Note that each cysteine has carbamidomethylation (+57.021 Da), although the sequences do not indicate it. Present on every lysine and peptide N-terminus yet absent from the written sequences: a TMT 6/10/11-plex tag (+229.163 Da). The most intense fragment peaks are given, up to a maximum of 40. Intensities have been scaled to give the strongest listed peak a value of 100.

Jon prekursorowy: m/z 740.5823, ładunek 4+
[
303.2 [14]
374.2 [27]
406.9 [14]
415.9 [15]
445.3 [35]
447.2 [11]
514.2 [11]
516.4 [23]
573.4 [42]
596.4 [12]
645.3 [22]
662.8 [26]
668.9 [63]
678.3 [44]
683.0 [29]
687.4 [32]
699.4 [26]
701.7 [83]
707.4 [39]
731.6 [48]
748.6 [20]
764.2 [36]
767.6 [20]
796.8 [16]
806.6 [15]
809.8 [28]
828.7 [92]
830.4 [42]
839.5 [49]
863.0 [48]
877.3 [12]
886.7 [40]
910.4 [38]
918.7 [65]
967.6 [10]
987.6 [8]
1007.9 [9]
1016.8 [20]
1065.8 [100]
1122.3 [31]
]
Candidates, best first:
* GPPDFS(ph)SDEEREPT(ph)PVLGSGAAAAGR	unlikely
* GPPDFSS(ph)DEEREPTPVLGS(ph)GAAAAGR	unlikely
* GPPDFSSDEEREPT(ph)PVLGS(ph)GAAAAGR	unlikely
* GPPDFS(ph)S(ph)DEEREPTPVLGSGAAAAGR	unlikely
The peaks do not settle the modification site.
Taxon: Homo sapiens
Assigned peaks, taking the likeliest candidate: 303.2 -> y3, 374.2 -> y4, 445.3 -> y5, 516.4 -> y6, 573.4 -> y7, 830.4 -> y10, 415.9 -> y10 2+, 596.4 -> b4, 910.4 -> b6, 764.2 -> b11 2+, 877.3 -> b13 2+, 967.6 -> b14 2+, 1065.8 -> b16 2+, 1122.3 -> b17 2+, 699.4 -> y9-H2O, 918.7 -> b14-H3PO4 2+, 406.9 -> b6-H3PO4 2+ or y10-H2O 2+, 1016.8 -> b16-H3PO4 2+ or y20-H2O 2+

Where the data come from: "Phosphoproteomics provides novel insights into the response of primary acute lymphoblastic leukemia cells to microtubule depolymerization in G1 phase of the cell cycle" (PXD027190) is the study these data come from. The sample material stems from Homo sapiens. Recorded for this sample: strain: ALL-5 primary acute lymphoblastic leukemia cells; material: cells (G1 phase, elutriated); health: acute lymphoblastic leukemia; medium: Iscove's Modified Dulbecco's Medium with supplements; extract: phosphopeptide enriched (TiO2 and Fe-NTA). Protease for the digest: trypsin. Instrument: Orbitrap Fusion Lumos. MS2 resolution: low (0.5 m/z tolerance).